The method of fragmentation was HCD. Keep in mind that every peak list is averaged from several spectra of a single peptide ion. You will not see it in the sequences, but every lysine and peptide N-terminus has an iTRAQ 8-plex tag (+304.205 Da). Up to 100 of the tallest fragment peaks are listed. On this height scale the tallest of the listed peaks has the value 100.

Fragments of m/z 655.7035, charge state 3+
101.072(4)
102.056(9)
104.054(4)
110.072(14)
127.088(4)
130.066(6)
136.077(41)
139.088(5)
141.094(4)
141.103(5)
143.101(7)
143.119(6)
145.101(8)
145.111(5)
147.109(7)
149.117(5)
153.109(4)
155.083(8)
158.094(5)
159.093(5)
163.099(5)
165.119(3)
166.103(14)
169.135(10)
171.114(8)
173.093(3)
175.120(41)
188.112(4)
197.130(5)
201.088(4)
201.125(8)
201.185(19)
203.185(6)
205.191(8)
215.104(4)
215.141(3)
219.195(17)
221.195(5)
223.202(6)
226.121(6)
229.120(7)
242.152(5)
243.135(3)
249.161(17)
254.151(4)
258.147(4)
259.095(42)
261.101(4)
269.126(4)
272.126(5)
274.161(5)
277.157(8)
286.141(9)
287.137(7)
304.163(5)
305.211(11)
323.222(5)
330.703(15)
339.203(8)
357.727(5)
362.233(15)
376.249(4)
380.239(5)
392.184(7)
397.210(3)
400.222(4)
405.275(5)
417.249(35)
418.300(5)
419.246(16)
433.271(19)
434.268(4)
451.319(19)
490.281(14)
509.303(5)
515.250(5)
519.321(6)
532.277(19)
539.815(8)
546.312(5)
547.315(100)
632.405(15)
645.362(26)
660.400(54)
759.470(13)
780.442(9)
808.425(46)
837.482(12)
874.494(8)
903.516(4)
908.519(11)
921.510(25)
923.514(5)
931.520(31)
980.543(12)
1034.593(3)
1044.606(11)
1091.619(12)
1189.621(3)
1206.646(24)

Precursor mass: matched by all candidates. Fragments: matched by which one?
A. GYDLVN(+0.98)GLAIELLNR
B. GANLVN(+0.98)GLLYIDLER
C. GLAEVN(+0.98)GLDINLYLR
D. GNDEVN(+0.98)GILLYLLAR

Which one? B, GANLVN(+0.98)GLLYIDLER.

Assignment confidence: 99%
Peak labels: 547.315 = b3, 660.400 = b4, 808.425 = y6, 175.120 = y1, 136.077 = imm(Y), 417.249 = y3, 931.520 = b7, 645.362 = y5, 921.510 = y7, 1206.646 = y10, 532.277 = y4, 433.271 = b2, 249.161 = internal LY-CO, 632.405 = a4, 362.233 = b1, 759.470 = b5, 1091.619 = y9, 305.211 = cleaved tag, 1044.606 = b8, 102.056 = imm(E), 286.141 = internal N(+0.98)GL, 874.494 = b6, 171.114 = internal GL, 201.125 = internal ID-CO, 277.157 = internal LY, 229.120 = internal ID, 287.137 = y2-NH3, 392.184 = internal YID, 143.119 = internal GL-CO, 519.321 = a3, 158.094 = y1-NH3, 546.312 = y9^2, 304.163 = y2, 405.275 = a2, 515.250 = y4-NH3, 272.126 = internal VN(+0.98)G, 400.222 = y3-NH3, 903.516 = a7, 434.268 = b2+i, 215.104 = internal VN(+0.98), 1189.621 = y10-NH3, 1034.593 = y8, 243.135 = internal LE, 215.141 = internal LE-CO